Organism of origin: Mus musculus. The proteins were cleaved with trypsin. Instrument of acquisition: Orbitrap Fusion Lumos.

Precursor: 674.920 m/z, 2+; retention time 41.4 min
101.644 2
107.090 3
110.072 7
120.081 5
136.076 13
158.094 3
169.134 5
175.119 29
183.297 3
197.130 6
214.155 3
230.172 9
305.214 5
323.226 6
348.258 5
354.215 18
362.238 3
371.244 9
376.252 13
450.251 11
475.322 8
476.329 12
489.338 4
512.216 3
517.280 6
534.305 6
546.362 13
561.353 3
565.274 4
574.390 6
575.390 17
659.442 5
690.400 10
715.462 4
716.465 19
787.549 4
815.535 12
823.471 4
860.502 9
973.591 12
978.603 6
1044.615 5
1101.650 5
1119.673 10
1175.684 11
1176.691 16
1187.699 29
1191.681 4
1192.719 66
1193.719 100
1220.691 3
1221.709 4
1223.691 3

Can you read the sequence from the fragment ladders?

Precursor record: m/z 674.920 | charge 2+ | neutral mass 1347.825 Da.

Take water plus a proton (19.018) as the start and read the y series from the C-terminus:
y1 175.119: +156.101 = R
y3 371.244: +196.125 = perhaps P + V (order unknown)
y4 534.305: +163.061 = Y
y? 690.400: +156.095 = perhaps R, or G + V (order unknown)
y? 860.502: +170.102 = perhaps A + V, or G + L/I (order unknown)
y? 973.591: +113.089 = L/I
Delta (MH+ - last y): 375.24 = A with the terminal +304.21

From the N-terminus, the b series, with one proton (1.007) as its origin:
b1 376.252: +375.245 = A with the terminal +304.21
b2 489.338: +113.086 = L/I
b3 546.362: +57.024 = G
b4 659.442: +113.080 = L/I
b5 716.465: +57.023 = G
b6 815.535: +99.070 = V
b7 978.603: +163.068 = Y
Difference between MH+ less water and the last b ion: 352.22 = an open gap

Sequence with mass gaps: [TMTpro]-ALGLGVY{196.125}R. Each L may be isoleucine.

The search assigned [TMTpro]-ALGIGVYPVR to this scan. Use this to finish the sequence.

196.125 = PV (calculated 196.121)
The peptide's calculated mass is 1347.820 Da.

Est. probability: 0.99
Labelled peaks: 136.076 imm Y, 158.094 y1-NH3, 175.119 y1, 305.214 cleaved tag, 348.258 a1, 354.215 y3-NH3, 371.244 y3, 376.252 b1, 489.338 b2, 517.280 y4-NH3, 534.305 y4, 546.362 b3, 659.442 b4, 690.400 y6, 716.465 b5, 815.535 b6, 860.502 y8, 973.591 y9, 978.603 b7